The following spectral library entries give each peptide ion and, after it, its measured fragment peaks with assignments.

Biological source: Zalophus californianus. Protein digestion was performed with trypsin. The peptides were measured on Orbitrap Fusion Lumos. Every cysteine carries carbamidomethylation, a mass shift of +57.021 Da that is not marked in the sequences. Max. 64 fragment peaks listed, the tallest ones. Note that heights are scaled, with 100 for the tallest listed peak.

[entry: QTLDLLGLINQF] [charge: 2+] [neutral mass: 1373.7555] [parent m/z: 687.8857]
| mass/charge | norm. int. | assignment |
| ----- | ----- | ----- |
| 120.080 | 95 | imm(F) |
| 129.102 | 30 |  |
| 132.076 | 38 |  |
| 133.085 | 62 |  |
| 136.075 | 28 |  |
| 147.112 | 30 |  |
| 166.086 | 24 | y1 |
| 171.076 | 26 |  |
| 175.119 | 27 |  |
| 187.144 | 28 |  |
| 199.180 | 24 |  |
| 201.123 | 29 |  |
| 212.103 | 23 | b2-H2O |
| 215.085 | 23 |  |
| 215.139 | 25 |  |
| 226.082 | 51 |  |
| 228.134 | 41 |  |
| 229.118 | 39 |  |
| 230.114 | 25 | b2 |
| 231.113 | 23 |  |
| 242.150 | 23 |  |
| 243.109 | 100 |  |
| 248.160 | 23 |  |
| 276.134 | 79 | y2-H2O |
| 277.119 | 59 | y2-NH3 |
| 284.197 | 29 | int LLG |
| 294.145 | 34 | y2 |
| 325.188 | 23 | b3-H2O |
| 330.167 | 30 | int TLD |
| 332.125 | 25 |  |
| 342.202 | 48 | int LDL |
| 356.192 | 23 | int INQ |
| 358.209 | 27 |  |
| 359.194 | 31 |  |
| 373.151 | 71 |  |
| 374.137 | 30 |  |
| 376.220 | 45 |  |
| 391.162 | 37 | y3-NH3 |
| 395.138 | 74 |  |
| 408.188 | 29 | y3 |
| 413.149 | 94 |  |
| 431.157 | 23 |  |
| 440.214 | 44 | b4-H2O |
| 441.201 | 86 | b4-NH3 |
| 443.248 | 23 | int TLDL |
| 458.227 | 24 | b4 |
| 489.305 | 33 |  |
| 512.306 | 30 |  |
| 526.232 | 37 |  |
| 544.242 | 24 |  |
| 553.298 | 42 | b5-H2O |
| 554.285 | 26 | b5-NH3 |
| 571.308 | 32 | b5 |
| 639.374 | 26 |  |
| 666.381 | 29 | b6-H2O |
| 717.413 | 68 |  |
| 723.403 | 68 | b7-H2O |
| 724.392 | 51 | b7-NH3 |
| 741.412 | 61 | b7 |
| 820.457 | 27 |  |
| 830.497 | 99 |  |
| 836.488 | 52 | b8-H2O |
| 854.497 | 46 | b8 |
| 943.578 | 42 |  |
Chance of being right: 0.99